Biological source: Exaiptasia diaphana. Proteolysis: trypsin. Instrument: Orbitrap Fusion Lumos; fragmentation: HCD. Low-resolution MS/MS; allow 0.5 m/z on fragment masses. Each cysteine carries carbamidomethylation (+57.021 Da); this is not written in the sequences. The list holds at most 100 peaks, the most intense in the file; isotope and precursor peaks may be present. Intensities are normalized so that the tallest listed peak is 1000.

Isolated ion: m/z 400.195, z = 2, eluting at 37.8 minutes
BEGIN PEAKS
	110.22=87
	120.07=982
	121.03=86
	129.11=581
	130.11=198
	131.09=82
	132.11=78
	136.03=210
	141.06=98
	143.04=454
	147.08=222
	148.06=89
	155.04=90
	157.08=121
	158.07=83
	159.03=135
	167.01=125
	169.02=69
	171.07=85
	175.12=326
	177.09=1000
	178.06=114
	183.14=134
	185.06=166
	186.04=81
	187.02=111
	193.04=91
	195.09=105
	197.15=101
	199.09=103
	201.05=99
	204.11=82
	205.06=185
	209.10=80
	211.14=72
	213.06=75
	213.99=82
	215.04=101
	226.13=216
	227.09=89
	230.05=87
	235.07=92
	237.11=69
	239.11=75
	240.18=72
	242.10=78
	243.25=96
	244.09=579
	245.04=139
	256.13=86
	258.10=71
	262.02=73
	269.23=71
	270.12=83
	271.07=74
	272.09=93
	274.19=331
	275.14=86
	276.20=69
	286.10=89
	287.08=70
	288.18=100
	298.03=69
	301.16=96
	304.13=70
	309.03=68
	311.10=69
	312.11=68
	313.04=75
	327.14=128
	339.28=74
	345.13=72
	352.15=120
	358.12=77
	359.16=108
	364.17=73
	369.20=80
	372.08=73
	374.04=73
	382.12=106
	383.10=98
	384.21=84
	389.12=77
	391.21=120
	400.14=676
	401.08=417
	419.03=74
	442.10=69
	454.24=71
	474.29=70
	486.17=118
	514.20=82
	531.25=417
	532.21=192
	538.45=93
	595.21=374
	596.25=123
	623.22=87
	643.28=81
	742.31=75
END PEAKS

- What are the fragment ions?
  120.07 Imm-F, 129.11 y1-H2O, 147.08 y1, 177.09 a2, 187.02 b2-H2O, 205.06 b2, 226.13 y2-H2O, 244.09 y2, 262.02 b3, 374.04 y3-NH3, 595.21 y5, 596.25 y5 isotope, 742.31 y6

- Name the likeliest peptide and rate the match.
  GFGFM(ox)PK - 99%

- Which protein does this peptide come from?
  Coronin (A0A913Y1F7), residues 319 to 325.

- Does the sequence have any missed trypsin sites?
  None were missed.